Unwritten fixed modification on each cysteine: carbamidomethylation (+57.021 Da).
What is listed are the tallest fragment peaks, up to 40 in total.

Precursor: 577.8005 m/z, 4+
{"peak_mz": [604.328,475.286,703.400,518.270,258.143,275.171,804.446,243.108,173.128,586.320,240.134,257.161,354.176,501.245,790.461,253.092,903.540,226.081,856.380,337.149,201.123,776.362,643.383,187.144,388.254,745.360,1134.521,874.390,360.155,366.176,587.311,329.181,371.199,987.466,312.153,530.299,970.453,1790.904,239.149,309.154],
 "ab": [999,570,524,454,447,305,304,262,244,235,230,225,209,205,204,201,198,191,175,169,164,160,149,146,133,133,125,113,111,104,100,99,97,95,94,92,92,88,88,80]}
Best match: NQKFPFDQEKEITVESIQK
Estimated probability: 0.99
Elemental formula: C103H162N26O34
Calculated mass: 2307.1747 Da
Error: -0.8 ppm
Matched intensity: 72%
Backbone bonds with an ion: 10 of 18
Protein match: Protein disulfide-isomerase (SMACR_00384, A0A8S8ZR77)
Residues: 312-330
Organism: Sordaria macrospora
Measured neutral mass: 2307.173 Da
Peak assignments: y(2) = 275.171, y(3) = 388.254, y(4) = 475.286, y(5) = 604.328, y(6) = 703.400, y(7) = 804.446, y(15) = 1790.904, b(2) = 243.108, b(3) = 371.199, b(4) = 518.270, b(9) = 1134.521, y(2)-H2O = 257.161, y(2)-NH3 = 258.143, y(5)-H2O = 586.320, b(2)-NH3 = 226.081, b(3)-NH3 = 354.176, b(4)-NH3 = 501.245, b(6)-NH3 = 745.360, b(8)-H2O = 987.466, internal-TV-CO = 173.128, internal-TV = 201.123, internal-SIQ = 329.181, internal-PFD = 360.155
Likely co-fragmented peptide: DHLFLGIGQR (2+, m/z 578.32): b(2) = 253.092, b(3) = 366.176, y(5) = 530.299, y(6) = 643.383, y(8) = 903.540

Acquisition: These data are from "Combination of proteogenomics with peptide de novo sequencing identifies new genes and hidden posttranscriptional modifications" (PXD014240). The origin of the sample is Sordaria macrospora. Conditions of this sample: strain: R19027 (wild type); genotype: wild type; genome: PRJNA391581; material: mycelium; time: 7 days; medium: BMM liquid medium; method: trypsin digestion, pH 8. Protein cleavage by trypsin.